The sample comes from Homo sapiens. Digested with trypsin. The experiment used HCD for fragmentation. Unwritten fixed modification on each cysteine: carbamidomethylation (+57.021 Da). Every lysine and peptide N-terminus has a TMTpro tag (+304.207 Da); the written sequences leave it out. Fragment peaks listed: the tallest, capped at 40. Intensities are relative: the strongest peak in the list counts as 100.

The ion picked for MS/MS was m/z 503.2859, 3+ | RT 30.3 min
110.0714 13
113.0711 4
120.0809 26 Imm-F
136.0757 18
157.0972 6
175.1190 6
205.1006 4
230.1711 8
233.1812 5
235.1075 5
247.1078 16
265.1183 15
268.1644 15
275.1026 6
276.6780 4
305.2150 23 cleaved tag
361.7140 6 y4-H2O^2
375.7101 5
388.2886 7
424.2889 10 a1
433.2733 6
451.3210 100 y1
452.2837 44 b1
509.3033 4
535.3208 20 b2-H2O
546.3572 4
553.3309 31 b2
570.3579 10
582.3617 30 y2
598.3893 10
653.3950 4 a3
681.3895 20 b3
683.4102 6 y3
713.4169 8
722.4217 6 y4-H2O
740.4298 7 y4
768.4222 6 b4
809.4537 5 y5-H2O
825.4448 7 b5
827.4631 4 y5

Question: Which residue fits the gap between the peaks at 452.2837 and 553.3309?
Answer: With a residue mass of 101.0477, threonine (T) matches the gap of 101.0472.

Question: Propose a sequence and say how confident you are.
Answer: FTQSGTMK
Conf.: 99%
Lower-ranked matches: nothing close

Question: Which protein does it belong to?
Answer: Transcriptional repressor CTCFL (CTCFL, Q8NI51), residues 407 to 414; the same sequence is also encoded elsewhere (other genes: 1).